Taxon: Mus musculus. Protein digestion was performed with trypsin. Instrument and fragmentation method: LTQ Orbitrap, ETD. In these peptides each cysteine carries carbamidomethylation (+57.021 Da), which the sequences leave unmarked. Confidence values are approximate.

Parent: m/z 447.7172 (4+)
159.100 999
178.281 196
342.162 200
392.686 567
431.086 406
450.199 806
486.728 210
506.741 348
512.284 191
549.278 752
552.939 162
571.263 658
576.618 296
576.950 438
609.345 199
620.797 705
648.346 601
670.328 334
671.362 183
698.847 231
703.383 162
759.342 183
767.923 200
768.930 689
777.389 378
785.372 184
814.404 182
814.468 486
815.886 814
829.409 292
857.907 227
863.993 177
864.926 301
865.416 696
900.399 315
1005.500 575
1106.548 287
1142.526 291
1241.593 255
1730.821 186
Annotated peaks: z(1) +R (159.100); z(6)^2 (342.162); z(7)^2 +T (392.686); z(8)^2 +D (450.199); z(9)^2 +L (506.741); z(10)^2 +E (571.263); z(11)^2 +V (620.797); z(12)^2 +R (698.847); z(14)^3 +YP (552.939); c(4) (549.278); c(5) +V (648.346); c(6) +E (777.389); c(8) +LD (1005.500); c(9) +T (1106.548); c(13)^2 (759.342); c(14)^2 +L (815.886); z(7)+H (785.372); z(8)+H (900.399); z(10)+H (1142.526); z(11)+H (1241.593)
Interpretation: DYPRVELDTHGCGLR
Reliability: confident, 99%
Modified residues: only the fixed ones; Chemical formula: C75H118N24O25S; Theoretical neutral mass: 1786.8421 Da; Error: -1.3 ppm; Matched intensity: 61%; Bonds covered: 10 of 14; From protein: Vacuolar protein sorting-associated protein 11 homolog (Vps11, Q91W86); Protein positions: 220-234; Observed mass: 1786.840 Da